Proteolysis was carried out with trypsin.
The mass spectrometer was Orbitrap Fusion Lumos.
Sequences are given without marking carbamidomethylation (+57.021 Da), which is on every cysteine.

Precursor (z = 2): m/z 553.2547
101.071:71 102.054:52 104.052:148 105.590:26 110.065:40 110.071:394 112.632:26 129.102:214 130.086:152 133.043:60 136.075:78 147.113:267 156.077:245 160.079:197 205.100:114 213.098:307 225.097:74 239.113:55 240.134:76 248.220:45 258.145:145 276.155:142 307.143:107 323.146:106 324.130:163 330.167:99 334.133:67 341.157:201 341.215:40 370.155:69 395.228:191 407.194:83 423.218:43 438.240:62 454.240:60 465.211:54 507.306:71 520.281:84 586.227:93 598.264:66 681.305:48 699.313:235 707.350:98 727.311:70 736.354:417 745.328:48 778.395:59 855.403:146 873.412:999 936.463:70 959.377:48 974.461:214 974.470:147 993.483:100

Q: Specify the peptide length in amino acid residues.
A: 9 amino acid residues.

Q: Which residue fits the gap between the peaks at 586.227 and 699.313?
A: The gap equals 113.086 and corresponds to leucine or isoleucine (L/I), which has a residue mass of 113.084.

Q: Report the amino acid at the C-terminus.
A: It is lysine (K).

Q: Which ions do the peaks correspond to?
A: 102.05 (immonium E), 104.05 (immonium M), 110.07 (immonium H), 129.10 (y1-18), 130.09 (y1-17), 147.11 (y1), 205.10 (a2), 225.10 (internal-HS), 239.11 (internal-TH), 258.15 (y2-18), 276.16 (y2), 330.17 (internal-SEL), 341.16 (b6-18(2+)), 370.16 (b3), 407.19 (y3), 520.28 (y4), 586.23 (b5), 681.31 (b6-18), 699.31 (b6), 736.35 (y6), 855.40 (y7-18), 873.41 (y7), 974.46 (y8)

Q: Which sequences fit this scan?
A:
#1 MTHSELMEK (almost certain, 99%)

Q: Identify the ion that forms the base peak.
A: m/z 873.412 is labelled y7, which refers to the last 7 residues (HSELMEK), charge 1+.

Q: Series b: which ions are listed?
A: b3, b5 and b6.